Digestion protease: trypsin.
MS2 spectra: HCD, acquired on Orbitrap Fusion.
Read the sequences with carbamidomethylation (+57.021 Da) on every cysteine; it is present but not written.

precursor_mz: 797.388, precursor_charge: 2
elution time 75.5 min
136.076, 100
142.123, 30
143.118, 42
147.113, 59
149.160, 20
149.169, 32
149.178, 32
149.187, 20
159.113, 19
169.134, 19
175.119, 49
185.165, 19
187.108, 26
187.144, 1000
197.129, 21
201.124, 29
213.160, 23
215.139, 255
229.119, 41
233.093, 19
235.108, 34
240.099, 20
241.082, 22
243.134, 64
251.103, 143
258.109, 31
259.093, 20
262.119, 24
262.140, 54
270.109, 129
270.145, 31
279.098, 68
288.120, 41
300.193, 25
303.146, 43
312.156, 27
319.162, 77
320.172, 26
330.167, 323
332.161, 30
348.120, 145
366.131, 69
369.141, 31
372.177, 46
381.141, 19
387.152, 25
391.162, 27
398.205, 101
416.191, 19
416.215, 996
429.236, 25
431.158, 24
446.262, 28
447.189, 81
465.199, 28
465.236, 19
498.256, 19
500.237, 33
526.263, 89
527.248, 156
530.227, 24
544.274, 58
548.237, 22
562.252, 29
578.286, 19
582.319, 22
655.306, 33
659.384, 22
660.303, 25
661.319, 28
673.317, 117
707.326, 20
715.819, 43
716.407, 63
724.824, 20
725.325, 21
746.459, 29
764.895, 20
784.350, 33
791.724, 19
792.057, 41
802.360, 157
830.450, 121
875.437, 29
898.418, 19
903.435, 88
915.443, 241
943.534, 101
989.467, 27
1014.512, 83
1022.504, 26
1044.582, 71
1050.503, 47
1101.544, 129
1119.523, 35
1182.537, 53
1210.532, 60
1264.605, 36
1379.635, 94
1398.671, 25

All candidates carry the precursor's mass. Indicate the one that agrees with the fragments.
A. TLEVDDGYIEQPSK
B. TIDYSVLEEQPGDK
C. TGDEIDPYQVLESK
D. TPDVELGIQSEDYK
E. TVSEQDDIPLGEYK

B
Count the b and y ions that match: 4 for A, 15 for B, 1 for C, 1 for D and 2 for E.

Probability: 99%
Peak annotations:
mz,ion
147.113,y1
262.140,y2
319.162,y3
416.215,y4
544.274,y5
673.317,y6
802.360,y7
915.443,y8
1014.512,y9
1101.544,y10
1264.605,y11
1379.635,y12
215.139,b2
330.167,b3
1050.503,b9
398.205,y4-H2O
526.263,y5-H2O
527.248,y5-NH3
655.306,y6-H2O
784.350,y7-H2O
898.418,y8-NH3
197.129,b2-H2O
312.156,b3-H2O
562.252,b5-H2O
661.319,b6-H2O
187.144,a2
1022.504,a9
159.113,int SV-CO
185.165,int VL-CO
187.108,int SV
201.124,int ID-CO
213.160,int VL
229.119,int ID
233.093,int YS-H2O
240.099,int EQ-H2O
241.082,int EE-H2O
243.134,int LE
251.103,int YS
258.109,int EQ
259.093,int EE
270.109,int PGD
279.098,int DY
300.193,int SVL
348.120,int DYS-H2O
366.131,int DYS
369.141,int EEQ-H2O
372.177,int LEE
387.152,int EEQ
429.236,int SVLE
465.199,int DYSV
500.237,int LEEQ
136.076,imm Y